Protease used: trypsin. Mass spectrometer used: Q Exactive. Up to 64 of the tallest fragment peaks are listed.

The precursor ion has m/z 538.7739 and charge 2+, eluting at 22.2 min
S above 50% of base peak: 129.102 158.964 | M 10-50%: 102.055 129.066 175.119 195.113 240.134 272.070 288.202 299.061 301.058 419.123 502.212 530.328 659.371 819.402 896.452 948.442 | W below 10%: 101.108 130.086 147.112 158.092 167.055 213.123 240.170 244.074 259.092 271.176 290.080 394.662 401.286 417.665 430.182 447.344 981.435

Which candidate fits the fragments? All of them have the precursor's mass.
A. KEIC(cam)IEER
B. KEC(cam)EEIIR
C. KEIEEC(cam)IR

Choice B, KEC(cam)EEIIR.

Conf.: very high, 99%
Interpreted peaks: 175.119 = y1; 288.202 = y2; 401.286 = y3; 530.328 = y4; 659.371 = y5; 819.402 = y6; 948.442 = y7; 158.092 = y1-NH3; 271.176 = y2-NH3; 240.134 = b2-H2O; 101.108 = a1; 419.123 = int(EC(cam)E); 102.055 = immonium E